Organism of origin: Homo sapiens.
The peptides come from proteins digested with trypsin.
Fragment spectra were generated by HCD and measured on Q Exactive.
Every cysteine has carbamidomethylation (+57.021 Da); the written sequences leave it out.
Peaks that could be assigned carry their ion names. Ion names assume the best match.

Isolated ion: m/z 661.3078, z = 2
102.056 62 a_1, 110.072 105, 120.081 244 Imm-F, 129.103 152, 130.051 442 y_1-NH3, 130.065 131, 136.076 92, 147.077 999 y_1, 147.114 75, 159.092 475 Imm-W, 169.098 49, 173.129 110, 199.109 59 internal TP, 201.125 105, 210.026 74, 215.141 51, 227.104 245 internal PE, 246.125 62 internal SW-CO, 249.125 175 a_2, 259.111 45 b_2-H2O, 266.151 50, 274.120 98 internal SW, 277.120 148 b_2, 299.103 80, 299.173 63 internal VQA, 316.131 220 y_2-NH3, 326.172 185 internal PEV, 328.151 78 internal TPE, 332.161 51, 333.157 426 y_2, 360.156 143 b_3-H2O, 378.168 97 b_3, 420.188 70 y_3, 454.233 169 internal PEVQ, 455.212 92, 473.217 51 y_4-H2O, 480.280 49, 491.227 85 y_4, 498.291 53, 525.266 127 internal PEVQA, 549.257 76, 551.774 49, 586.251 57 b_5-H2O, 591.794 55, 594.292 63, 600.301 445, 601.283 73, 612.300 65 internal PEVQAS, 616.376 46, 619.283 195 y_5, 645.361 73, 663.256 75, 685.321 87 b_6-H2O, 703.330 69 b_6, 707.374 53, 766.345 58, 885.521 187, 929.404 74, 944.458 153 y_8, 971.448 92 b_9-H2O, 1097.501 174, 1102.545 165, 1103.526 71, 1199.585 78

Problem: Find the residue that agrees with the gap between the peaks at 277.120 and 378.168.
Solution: Difference 101.048, in line with threonine (T) (residue mass 101.048).

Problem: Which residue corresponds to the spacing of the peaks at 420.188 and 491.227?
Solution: Difference 71.039, in line with alanine (A) (residue mass 71.037).

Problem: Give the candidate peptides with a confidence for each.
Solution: EFTPEVQASWQ
Match probability: 0.99

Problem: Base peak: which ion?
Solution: Peak at m/z 147.077, assigned y_1: the last residue (Q), charge 1+.